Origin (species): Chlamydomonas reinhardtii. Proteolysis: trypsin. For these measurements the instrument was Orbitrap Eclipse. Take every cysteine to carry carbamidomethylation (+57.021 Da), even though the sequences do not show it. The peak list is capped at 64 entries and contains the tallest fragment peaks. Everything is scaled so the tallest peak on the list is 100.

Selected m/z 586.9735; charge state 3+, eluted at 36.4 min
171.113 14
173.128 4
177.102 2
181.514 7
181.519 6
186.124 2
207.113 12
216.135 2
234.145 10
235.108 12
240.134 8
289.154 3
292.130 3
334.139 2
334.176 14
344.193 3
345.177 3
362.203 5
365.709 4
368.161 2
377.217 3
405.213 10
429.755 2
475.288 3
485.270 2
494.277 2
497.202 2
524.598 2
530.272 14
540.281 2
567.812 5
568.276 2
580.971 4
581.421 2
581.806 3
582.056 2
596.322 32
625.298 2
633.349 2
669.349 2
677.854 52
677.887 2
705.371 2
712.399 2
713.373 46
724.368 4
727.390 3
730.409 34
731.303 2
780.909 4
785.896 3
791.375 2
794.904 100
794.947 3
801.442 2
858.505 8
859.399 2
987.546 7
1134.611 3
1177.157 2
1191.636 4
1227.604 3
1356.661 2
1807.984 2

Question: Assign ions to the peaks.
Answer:
y2: 234.145
y3: 362.203
y4: 475.288
y7: 730.409
y7 2+: 365.709
y8: 858.505
y8 2+: 429.755
y9: 987.546
y9 2+: 494.277
y10: 1134.611
y10 2+: 567.812
y11: 1191.636
y11 2+: 596.322
y12 2+: 677.854
y13 2+: 713.373
y14 2+: 794.904
y14 3+: 530.272
b2: 171.113
b3: 334.176
b4: 405.213
b5: 568.276
b6: 625.298
y2-H2O: 216.135
y3-H2O: 344.193
y3-NH3: 345.177
y7-H2O: 712.399
y9-H2O 2+: 485.270
y14-H2O 2+: 785.896
a4: 377.217
a5: 540.281
precursor-H2O 3+: 580.971
internal-YA-CO: 207.113
internal-YA: 235.108
internal-AYG: 292.130
internal-GFE: 334.139
internal-YGF: 368.161
internal-YGFE: 497.202

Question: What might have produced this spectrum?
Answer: GIYAYGFEKPSAIQSK
Confidence: secure